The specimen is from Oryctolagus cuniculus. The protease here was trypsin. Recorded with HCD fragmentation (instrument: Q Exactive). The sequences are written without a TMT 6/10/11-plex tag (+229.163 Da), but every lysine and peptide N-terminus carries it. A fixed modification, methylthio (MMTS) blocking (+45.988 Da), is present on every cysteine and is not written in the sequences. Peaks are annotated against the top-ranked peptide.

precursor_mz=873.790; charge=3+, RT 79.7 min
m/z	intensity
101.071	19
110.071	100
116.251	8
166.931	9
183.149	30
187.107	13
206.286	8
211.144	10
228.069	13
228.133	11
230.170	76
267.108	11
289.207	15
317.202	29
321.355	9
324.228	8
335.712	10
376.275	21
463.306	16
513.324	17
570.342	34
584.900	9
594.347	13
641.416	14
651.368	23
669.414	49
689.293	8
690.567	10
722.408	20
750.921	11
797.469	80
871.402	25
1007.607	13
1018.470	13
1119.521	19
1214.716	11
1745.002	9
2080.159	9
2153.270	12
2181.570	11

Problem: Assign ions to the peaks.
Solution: 376.275 -> y1 +K; 463.306 -> y2 +S; 594.347 -> y3 +M; 651.368 -> y4 +G; 722.408 -> y5 +A; 871.402 -> y6 +C; 1018.470 -> y7 +F; 1119.521 -> y8 +T; 317.202 -> b1 +S; 513.324 -> b3 +PV; 570.342 -> b4 +G; 669.414 -> b5 +V; 797.469 -> b6 +Q; 1007.607 -> b8 +PI; 750.921 -> b12++; 289.207 -> a1; 641.416 -> a5; 183.149 -> PI-CO internal; 211.144 -> PI internal; 228.133 -> VQ internal; 267.108 -> EH internal; 324.228 -> PIL internal; 101.071 -> imm. Q; 110.071 -> imm. H; 230.170 -> cleaved tag

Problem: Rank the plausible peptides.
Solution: SPVGVQPILNEHTFCAGMSK (prob. 0.99)

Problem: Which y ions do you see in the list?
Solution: y1, y2, y3, y4, y5, y6, y7 and y8.

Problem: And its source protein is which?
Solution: Haptoglobin (HP, A0A5F9DAR9), residues 289 to 308.